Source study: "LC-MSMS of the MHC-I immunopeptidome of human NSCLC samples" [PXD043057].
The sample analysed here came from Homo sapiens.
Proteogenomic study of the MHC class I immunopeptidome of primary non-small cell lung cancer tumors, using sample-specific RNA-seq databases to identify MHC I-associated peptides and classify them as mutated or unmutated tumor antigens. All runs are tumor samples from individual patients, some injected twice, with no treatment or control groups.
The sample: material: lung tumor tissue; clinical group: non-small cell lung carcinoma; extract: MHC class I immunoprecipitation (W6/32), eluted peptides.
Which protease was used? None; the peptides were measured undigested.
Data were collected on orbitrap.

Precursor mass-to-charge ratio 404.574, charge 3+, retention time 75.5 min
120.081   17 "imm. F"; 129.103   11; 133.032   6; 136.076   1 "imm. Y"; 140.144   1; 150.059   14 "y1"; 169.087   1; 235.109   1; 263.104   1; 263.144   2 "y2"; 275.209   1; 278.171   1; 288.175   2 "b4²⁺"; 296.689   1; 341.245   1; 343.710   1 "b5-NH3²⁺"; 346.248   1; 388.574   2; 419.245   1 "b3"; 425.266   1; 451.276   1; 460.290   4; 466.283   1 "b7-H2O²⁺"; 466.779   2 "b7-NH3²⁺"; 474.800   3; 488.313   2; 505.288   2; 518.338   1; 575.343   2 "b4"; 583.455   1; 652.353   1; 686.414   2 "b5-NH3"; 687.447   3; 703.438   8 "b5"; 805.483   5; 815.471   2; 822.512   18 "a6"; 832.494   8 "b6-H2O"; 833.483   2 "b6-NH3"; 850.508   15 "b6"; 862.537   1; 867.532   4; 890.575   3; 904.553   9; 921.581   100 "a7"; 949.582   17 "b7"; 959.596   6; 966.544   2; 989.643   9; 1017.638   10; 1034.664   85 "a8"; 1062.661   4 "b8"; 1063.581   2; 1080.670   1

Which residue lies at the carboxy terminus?
Methionine, i.e. M.

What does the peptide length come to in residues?
The peptide is 9 residues long.

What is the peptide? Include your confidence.
RYVRKFVLM
Est. probability: 99%

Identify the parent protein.
Charged multivesicular body protein 2a (CHMP2A, O43633), residues 71 to 79.

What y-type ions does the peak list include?
y1 and y2.

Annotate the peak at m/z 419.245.
m/z 419.245 represents b3, namely the first 3 residues (RYV), charge 1+.